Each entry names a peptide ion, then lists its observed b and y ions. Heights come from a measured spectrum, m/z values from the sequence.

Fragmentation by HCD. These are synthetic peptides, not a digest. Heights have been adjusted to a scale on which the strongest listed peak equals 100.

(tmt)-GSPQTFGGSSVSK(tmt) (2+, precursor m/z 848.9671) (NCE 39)
[374.224]=100.0 "b2", [463.308]=69.0 "y2",
[376.276]=50.0 "y1", [287.192]=47.0 "b1",
[850.483]=47.0 "y7", [599.335]=35.0 "b4",
[700.383]=27.0 "b5", [997.552]=23.0 "y8",
[649.408]=22.0 "y4", [1098.599]=19.0 "y9",
[562.376]=17.0 "y3", [793.462]=17.0 "y6",
[847.451]=15.0 "b6", [1323.711]=15.0 "y11",
[736.440]=12.0 "y5", [904.473]=9.0 "b7",
[1135.558]=9.0 "b10", [961.494]=8.0 "b8",
[1048.526]=8.0 "b9", [1234.627]=5.0 "b11",
[662.359]=4.0 "y11(2+)", [1226.658]=4.0 "y10",
[1321.659]=3.0 "b12", [1410.743]=2.0 "y12",
[613.833]=1.0 "y10(2+)"

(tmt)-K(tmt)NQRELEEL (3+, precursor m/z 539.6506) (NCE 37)
[132.102]=100.0 "y1", [678.904]=70.8 "b7(2+)",
[743.425]=45.8 "b8(2+)", [294.218]=33.3 "b1(2+)",
[351.239]=29.2 "b2(2+)", [415.268]=25.0 "b3(2+)",
[557.840]=25.0 "b5(2+)", [493.319]=16.7 "b4(2+)",
[614.382]=16.7 "b6(2+)", [1030.516]=12.5 "y8",
[261.145]=8.3 "y2", [788.415]=8.3 "y6",
[916.473]=4.2 "y7"

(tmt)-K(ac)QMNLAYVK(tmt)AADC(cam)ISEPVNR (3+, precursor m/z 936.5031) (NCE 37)
[485.283]=100.0 "y4", [400.276]=92.0 "b1",
[917.518]=61.0 "b12(2+)", [788.968]=60.0 "b9(2+)",
[974.472]=56.0 "y8", [175.119]=51.0 "y1",
[886.502]=34.0 "b5", [528.334]=33.0 "b2",
[1231.574]=33.0 "y11", [773.418]=32.0 "b4",
[957.539]=29.0 "b6", [824.486]=23.0 "b10(2+)",
[1120.602]=23.0 "b7", [997.534]=22.0 "b13(2+)",
[1162.113]=22.0 "b16(2+)", [443.755]=21.0 "b5(2+)",
[701.358]=21.0 "y6", [659.375]=19.0 "b3",
[860.005]=17.0 "b11(2+)", [925.985]=17.0 "y14(2+)",
[1204.617]=16.0 "y19(2+)", [1160.536]=15.0 "y10",
[844.454]=14.0 "y13(2+)", [1219.671]=14.0 "b8",
[794.919]=13.0 "y12(2+)", [1097.592]=13.0 "b15(2+)",
[1089.499]=12.0 "y9", [1317.195]=12.0 "b19(2+)",
[289.162]=11.0 "y2"

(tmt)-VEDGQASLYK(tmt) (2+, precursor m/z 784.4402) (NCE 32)
[573.308]=100.0 "b3", [995.572]=68.0 "y7",
[376.276]=44.0 "y1", [329.239]=38.0 "b1",
[539.339]=37.0 "y2", [458.281]=27.0 "b2",
[1239.642]=27.0 "y9", [739.455]=26.0 "y4",
[758.388]=26.0 "b5", [810.492]=24.0 "y5",
[916.457]=22.0 "b7", [829.425]=20.0 "b6",
[1029.541]=18.0 "b8", [1110.599]=18.0 "y8",
[652.423]=16.0 "y3", [1192.605]=15.0 "b9",
[630.330]=8.0 "b4", [938.551]=6.0 "y6"